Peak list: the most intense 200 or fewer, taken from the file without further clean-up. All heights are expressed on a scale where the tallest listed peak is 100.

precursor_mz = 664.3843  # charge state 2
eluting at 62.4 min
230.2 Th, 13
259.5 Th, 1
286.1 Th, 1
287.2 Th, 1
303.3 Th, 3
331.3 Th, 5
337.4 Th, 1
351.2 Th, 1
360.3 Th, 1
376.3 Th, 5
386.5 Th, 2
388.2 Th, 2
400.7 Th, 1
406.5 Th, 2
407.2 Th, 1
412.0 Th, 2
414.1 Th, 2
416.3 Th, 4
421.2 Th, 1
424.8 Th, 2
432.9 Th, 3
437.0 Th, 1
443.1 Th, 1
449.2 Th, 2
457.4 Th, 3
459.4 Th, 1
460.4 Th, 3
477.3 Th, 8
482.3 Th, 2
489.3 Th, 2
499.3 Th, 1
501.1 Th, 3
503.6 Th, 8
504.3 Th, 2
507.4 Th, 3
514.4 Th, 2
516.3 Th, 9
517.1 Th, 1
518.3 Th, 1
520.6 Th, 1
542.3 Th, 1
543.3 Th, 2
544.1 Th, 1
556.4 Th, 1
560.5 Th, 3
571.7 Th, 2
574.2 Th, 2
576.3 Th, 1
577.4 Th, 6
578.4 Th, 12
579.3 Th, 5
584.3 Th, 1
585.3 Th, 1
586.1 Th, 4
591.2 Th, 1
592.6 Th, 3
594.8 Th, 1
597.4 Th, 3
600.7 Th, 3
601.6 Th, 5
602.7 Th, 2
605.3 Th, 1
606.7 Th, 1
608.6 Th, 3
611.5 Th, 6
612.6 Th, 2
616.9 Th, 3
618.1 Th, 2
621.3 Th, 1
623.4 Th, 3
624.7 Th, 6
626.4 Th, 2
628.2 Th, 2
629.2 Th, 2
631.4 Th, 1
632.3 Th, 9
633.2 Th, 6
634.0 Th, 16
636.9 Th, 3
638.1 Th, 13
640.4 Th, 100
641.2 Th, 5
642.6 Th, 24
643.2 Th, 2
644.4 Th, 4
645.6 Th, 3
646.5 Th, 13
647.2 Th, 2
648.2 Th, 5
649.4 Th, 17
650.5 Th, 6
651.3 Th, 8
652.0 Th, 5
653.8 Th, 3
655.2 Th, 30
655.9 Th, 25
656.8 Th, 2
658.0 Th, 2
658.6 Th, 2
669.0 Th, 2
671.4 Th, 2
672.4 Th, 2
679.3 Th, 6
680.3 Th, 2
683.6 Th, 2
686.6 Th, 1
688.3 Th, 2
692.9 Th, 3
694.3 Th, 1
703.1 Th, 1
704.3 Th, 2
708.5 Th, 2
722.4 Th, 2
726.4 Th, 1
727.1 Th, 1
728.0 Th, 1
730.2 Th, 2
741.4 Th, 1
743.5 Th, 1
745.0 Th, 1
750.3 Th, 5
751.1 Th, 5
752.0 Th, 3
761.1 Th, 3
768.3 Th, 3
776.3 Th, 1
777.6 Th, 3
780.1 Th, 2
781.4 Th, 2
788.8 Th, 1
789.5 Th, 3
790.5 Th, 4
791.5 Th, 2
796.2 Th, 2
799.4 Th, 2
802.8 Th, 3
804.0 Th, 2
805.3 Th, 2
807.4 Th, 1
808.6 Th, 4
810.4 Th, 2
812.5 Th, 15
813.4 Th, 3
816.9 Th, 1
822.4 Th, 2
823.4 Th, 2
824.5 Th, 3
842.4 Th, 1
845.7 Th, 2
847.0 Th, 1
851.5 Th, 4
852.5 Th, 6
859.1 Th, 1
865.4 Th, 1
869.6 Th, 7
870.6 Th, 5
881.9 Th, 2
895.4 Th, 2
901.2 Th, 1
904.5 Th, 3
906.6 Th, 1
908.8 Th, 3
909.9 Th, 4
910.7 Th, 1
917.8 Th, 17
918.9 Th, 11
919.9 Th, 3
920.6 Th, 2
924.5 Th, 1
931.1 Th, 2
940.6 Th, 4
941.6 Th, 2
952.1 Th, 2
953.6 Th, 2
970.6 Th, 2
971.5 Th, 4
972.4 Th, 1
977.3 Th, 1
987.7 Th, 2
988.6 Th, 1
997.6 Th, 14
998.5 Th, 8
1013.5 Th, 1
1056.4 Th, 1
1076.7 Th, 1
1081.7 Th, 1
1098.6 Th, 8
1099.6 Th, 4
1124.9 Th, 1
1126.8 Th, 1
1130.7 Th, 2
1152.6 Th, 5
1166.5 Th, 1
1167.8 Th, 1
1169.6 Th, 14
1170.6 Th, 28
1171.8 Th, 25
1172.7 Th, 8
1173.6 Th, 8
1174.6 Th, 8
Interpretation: (tmt)-TGQYATTK(tmt) - 99%
PTMs: a TMT 6/10/11-plex tag on the N-terminus and a TMT 6/10/11-plex tag on K8 | Mass error: -0.6 ppm | Share of listed intensity explained: 20% | Bonds covered: 7 of 7 | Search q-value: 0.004 | Source protein: Band 4.1-like protein 3 (EPB41L3, Q9Y2J2) | Precursor neutral mass: 1326.754 Da | Residues whose order the peaks leave open: none
Fragment assignments:
- prec-H2O^2, 655.2
- y4, 649.4
- y5, 812.5
- y7, 997.6
- y3, 578.4
- y4-NH3, 632.3
- b3, 516.3
- y7+i, 998.5
- y2, 477.3
- b4, 679.3
- y4+i, 650.5
- y1, 376.3
- b1, 331.3
- y3+i, 579.3
- b5, 750.3
- b6, 851.5
- y6, 940.6
- y5+i, 813.4
- a1, 303.3
- b4+i, 680.3
- y6+i, 941.6
- b3+i, 517.1

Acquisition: The sample was taken from Homo sapiens. Proximity-labeling proteomics compared the interaction partners of the closely related G protein subunits Gαi1 and Gαi2 to explain why Gαi1 engages targets such as PDZ-RhoGEF more strongly. Labeled proteins were digested on bead, multiplexed with TMT 11-plex and fractionated, so each run mixes all conditions. The peptides result from digestion with trypsin. Recorded with CID fragmentation (instrument: Orbitrap Fusion). The fragment scans are low resolution (about ±0.5 m/z).